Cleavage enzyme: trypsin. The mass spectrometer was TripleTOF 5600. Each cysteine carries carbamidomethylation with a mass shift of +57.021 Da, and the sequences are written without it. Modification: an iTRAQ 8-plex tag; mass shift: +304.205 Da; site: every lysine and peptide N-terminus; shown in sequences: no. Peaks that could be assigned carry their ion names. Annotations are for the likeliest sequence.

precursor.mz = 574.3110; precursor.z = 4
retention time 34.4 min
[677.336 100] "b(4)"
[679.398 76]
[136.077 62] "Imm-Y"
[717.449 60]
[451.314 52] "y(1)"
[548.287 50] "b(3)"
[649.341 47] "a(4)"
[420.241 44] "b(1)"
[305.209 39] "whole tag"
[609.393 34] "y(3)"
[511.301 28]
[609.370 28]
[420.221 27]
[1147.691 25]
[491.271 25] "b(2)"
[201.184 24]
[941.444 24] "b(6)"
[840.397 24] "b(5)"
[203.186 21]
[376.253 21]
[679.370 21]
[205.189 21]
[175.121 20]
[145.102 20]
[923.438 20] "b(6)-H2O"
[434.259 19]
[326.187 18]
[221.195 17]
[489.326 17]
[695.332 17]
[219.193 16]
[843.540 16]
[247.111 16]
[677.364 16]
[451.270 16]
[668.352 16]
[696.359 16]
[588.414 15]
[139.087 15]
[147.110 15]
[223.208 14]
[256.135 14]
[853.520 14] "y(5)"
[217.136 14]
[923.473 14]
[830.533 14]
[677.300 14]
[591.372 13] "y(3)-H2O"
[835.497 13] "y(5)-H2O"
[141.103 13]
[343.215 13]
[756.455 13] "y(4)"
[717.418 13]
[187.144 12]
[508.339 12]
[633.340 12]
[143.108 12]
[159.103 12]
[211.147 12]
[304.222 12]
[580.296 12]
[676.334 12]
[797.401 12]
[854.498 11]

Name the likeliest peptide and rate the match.
DAGEYTITATNPFGTK
Posterior probability: 99%

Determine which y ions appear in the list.
y1, y3, y4 and y5.